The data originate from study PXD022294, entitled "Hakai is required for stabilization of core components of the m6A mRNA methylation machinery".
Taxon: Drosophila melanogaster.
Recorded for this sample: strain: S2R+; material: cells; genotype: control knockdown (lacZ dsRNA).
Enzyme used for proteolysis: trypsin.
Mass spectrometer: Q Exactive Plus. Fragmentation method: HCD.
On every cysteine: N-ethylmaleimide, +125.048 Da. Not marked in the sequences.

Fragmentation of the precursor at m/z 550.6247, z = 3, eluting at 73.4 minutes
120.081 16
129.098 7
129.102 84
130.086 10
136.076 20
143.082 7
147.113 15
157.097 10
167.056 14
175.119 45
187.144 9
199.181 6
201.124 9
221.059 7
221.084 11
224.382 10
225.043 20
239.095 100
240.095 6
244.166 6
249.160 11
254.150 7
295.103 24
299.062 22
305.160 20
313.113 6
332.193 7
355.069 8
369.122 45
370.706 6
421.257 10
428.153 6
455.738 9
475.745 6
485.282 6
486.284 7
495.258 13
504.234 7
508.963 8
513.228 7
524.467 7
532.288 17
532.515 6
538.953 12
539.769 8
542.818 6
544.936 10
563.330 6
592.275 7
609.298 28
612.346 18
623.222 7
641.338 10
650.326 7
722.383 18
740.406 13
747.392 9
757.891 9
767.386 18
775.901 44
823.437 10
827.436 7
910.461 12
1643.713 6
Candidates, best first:
* VGGRIEQSTLNYNAK: 0.99
Calculated mass: 1648.8533 Da
Error: -0.6 ppm
Assigned peaks: 129.102 (a_2) | 130.086 (y_1-NH3) | 136.076 (immonium Y) | 147.113 (y_1) | 157.097 (b_2) | 201.124 (y_2-NH3) | 332.193 (y_3) | 370.706 (b_7 2+) | 455.738 (y_8 2+) | 495.258 (y_4) | 592.275 (y_5-NH3) | 609.298 (y_5) | 612.346 (b_6) | 722.383 (y_6) | 740.406 (b_7) | 747.392 (y_13 2+) | 767.386 (y_14-NH3 2+) | 775.901 (y_14 2+) | 823.437 (y_7) | 827.436 (b_8) | 910.461 (y_8)